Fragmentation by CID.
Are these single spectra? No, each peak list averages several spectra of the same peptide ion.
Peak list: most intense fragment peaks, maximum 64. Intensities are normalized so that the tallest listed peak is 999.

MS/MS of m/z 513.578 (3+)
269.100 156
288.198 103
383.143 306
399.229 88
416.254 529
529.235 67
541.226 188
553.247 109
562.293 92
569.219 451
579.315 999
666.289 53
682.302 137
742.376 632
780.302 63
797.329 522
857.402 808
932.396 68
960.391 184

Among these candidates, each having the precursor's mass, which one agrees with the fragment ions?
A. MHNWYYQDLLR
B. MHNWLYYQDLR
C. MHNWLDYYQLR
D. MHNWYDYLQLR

C fits best. b and y ions that find a matching peak: 4 for A, 6 for B, 11 for C and 5 for D.

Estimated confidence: 0.99
Fragment ions: 288.198 (y2); 416.254 (y3); 579.315 (y4); 742.376 (y5); 857.402 (y6); 269.100 (b2); 383.143 (b3); 569.219 (b4); 682.302 (b5); 797.329 (b6); 960.391 (b7); 399.229 (y3-NH3); 562.293 (y4-NH3); 780.302 (b6-NH3); 541.226 (a4); 932.396 (a7); 529.235 (NWLD internal)